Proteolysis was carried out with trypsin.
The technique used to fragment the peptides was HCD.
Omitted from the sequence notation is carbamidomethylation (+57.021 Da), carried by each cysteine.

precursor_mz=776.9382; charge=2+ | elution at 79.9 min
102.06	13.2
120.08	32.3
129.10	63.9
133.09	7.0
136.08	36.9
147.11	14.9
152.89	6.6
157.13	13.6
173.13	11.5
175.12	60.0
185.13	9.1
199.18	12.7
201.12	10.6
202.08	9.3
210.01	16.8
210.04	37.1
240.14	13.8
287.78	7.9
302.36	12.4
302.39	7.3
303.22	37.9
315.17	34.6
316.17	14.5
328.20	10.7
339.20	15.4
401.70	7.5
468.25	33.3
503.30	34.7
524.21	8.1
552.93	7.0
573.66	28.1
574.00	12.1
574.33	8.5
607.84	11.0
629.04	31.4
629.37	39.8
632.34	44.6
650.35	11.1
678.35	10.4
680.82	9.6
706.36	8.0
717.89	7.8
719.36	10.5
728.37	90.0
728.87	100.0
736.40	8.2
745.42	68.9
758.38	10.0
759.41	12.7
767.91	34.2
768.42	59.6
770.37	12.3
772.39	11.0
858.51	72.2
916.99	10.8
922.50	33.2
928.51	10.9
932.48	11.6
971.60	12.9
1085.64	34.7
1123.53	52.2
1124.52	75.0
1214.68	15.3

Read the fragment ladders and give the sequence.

The precursor at m/z 776.9382 with charge 2+ has a neutral mass of 1551.862 Da.

Beginning at water plus a proton (19.018), read the y ions from the C-terminus:
y1 175.12: +156.10 = R
y2 303.22: +128.10 = K
y4 503.30: +200.08 = possibly A + E (order not shown)
y5 632.34: +129.04 = E
y6 745.42: +113.08 = L/I
y7 858.51: +113.09 = L/I
y8 971.60: +113.09 = L/I
y9 1085.64: +114.04 = N
y10 1214.68: +129.04 = E
Taking the last y ion from MH+ leaves 338.19 = residues left unassigned

b ladder from the N-terminus, baseline proton = 1.007:
b? 240.14: +239.13 = residues left unassigned
b? 339.20: +99.06 = V
b? 468.25: +129.05 = E

The steps fix [gap 239.13]VENLLLE[gap 200.08]KR, where a mass stands for residues that they leave open. Any L could be I.

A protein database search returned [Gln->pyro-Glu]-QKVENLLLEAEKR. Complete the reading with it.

239.13 = [Gln->pyro-Glu]-QK (calculated 239.127)
200.08 = AE (calculated 200.080)
The whole peptide comes to 1551.862 Da, against 1551.862 measured.

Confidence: near certain, 99%
Labelled peaks: 175.12 = y1, 303.22 = y2, 503.30 = y4, 632.34 = y5, 745.42 = y6, 858.51 = y7, 971.60 = y8, 1085.64 = y9, 1214.68 = y10, 607.84 = y10++, 240.14 = b2, 339.20 = b3, 468.25 = b4, 678.35 = b6-NH3, 768.42 = parent-NH3++, 102.06 = imm E